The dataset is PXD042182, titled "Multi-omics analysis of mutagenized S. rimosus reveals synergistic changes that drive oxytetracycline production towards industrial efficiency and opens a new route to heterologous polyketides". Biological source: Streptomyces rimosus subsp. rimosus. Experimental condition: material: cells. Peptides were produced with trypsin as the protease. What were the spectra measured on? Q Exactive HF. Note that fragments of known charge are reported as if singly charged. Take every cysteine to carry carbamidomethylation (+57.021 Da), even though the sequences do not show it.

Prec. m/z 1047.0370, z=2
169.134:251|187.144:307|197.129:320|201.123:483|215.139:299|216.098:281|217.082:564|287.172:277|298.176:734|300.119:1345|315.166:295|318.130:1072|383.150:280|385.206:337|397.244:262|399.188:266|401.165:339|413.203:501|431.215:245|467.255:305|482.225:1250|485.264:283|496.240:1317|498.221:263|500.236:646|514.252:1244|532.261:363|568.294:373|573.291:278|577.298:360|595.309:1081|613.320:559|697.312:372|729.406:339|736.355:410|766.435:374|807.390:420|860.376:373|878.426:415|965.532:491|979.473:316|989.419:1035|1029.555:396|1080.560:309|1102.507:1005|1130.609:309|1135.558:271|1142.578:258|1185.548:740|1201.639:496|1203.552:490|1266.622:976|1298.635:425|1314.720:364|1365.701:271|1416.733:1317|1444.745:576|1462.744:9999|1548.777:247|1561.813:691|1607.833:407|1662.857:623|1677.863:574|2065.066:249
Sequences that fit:
1. SETITVPVGEDQAYEITIK, secure, 99%
PTMs: none
Molecular formula: C92H149N21O34
Precursor error: +0.9 ppm
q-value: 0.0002
Neutral mass: 2092.059 Da
Stretches of unproven order: S1-E2, G9-E10, Q12-A13, Y14-K19
Annotation:
169.134:251 internal-VP-CO|187.144:307 internal-TI-CO|197.129:320 internal-VP|201.123:483 internal-TV|215.139:299 internal-TI|216.098:281 unassigned|217.082:564 b2|287.172:277 unassigned|298.176:734 internal-TVP|300.119:1345 b3-H2O|315.166:295 unassigned|318.130:1072 b3|383.150:280 unassigned|385.206:337 unassigned|397.244:262 internal-TVPV|399.188:266 unassigned|401.165:339 internal-VGED|413.203:501 b4-H2O|431.215:245 b4|467.255:305 unassigned|482.225:1250 unassigned|485.264:283 unassigned|496.240:1317 unassigned|498.221:263 internal-PVGED|500.236:646 unassigned|514.252:1244 b5-H2O|532.261:363 b5|568.294:373 unassigned|573.291:278 unassigned|577.298:360 unassigned|595.309:1081 unassigned|613.320:559 b6-H2O|697.312:372 unassigned|729.406:339 unassigned|736.355:410 unassigned|766.435:374 y6|807.390:420 unassigned|860.376:373 unassigned|878.426:415 unassigned|965.532:491 y8|979.473:316 unassigned|989.419:1035 unassigned|1029.555:396 unassigned|1080.560:309 y9|1102.507:1005 unassigned|1130.609:309 unassigned|1135.558:271 unassigned|1142.578:258 unassigned|1185.548:740 unassigned|1201.639:496 unassigned|1203.552:490 unassigned|1266.622:976 y11|1298.635:425 unassigned|1314.720:364 unassigned|1365.701:271 y12|1416.733:1317 unassigned|1444.745:576 y13-H2O|1462.744:9999 y13|1548.777:247 unassigned|1561.813:691 y14|1607.833:407 unassigned|1662.857:623 y15|1677.863:574 unassigned|2065.066:249 unassigned